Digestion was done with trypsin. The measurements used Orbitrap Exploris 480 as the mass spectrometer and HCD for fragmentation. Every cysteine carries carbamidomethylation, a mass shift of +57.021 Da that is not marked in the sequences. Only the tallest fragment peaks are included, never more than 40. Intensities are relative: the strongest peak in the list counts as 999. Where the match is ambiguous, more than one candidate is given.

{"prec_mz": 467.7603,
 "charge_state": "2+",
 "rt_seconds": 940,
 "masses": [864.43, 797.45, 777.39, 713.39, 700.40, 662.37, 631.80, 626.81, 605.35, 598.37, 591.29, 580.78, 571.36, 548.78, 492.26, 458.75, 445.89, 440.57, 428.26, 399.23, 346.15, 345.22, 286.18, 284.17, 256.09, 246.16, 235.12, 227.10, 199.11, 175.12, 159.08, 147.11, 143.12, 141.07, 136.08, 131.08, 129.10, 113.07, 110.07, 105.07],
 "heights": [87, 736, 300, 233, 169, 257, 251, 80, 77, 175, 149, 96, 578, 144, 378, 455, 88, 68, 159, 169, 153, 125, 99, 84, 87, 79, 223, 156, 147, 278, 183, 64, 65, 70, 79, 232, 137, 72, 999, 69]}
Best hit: HPEPLSVR
Estimated confidence: highly likely, 95%
Molecular formula: C41H67N13O12
Mass error: +3.0 ppm
Cleavages seen: 4 of 7
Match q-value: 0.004
Interpreted peaks: 110.07 imm. H | 797.45 y7 | 571.36 y5 | 458.75 precursor-H2O^2+ | 175.12 y1 | 235.12 b2 | 399.23 y7^2+ | 700.40 y6 | 227.10 internal-PE | 346.15 b3-H2O | 199.11 internal-PE-CO | 286.18 y5^2+